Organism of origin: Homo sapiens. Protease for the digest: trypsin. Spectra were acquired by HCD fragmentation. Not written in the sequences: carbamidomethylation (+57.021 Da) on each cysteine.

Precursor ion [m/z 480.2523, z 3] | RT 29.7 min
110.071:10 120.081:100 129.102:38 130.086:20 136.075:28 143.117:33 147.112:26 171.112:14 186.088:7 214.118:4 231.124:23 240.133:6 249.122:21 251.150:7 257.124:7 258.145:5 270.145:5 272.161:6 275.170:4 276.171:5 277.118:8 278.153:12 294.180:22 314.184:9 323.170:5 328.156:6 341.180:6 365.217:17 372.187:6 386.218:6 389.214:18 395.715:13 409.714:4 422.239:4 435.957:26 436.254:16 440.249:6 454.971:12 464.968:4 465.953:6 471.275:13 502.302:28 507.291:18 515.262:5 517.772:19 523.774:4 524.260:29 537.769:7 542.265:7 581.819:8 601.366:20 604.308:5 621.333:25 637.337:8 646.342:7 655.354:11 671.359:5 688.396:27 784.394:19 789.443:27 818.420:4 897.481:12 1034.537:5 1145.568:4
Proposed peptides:
#1 FEKHLYNAAAFK	99%
Chemical formula: C69H99N17O17 | Source protein: Interferon-related developmental regulator 2 (IFRD2, Q12894) | Location: 414-425 | Organism: Homo sapiens | Precursor neutral mass: 1437.735 Da
Peak assignments:
110.071 10 H immonium
120.081 100 F immonium
129.102 38 y1-H2O
130.086 20 y1-NH3
136.075 28 Y immonium
143.117 33 none
147.112 26 y1
171.112 14 none
186.088 7 NA internal
214.118 4 AAA internal
231.124 23 none
240.133 6 EK-H2O internal
249.122 21 a2
251.150 7 HL internal
257.124 7 NAA internal
258.145 5 EK internal
270.145 5 none
272.161 6 none
275.170 4 none
276.171 5 y2-H2O
277.118 8 b2
278.153 12 none
294.180 22 y2
314.184 9 none
323.170 5 none
328.156 6 none
341.180 6 none
365.217 17 y3
372.187 6 none
386.218 6 none
389.214 18 none
395.715 13 none
409.714 4 b6^2
422.239 4 none
435.957 26 none
436.254 16 y4
440.249 6 none
454.971 12 none
464.968 4 none
465.953 6 none
471.275 13 none
502.302 28 none
507.291 18 y5
515.262 5 none
517.772 19 y9^2
523.774 4 none
524.260 29 b4-H2O
537.769 7 b9^2
542.265 7 b4
581.819 8 y10^2
601.366 20 none
604.308 5 y6-NH3
621.333 25 y6
637.337 8 b5-H2O
646.342 7 y11^2
655.354 11 b5
671.359 5 none
688.396 27 none
784.394 19 y7
789.443 27 none
818.420 4 b6
897.481 12 y8
1034.537 5 y9
1145.568 4 b10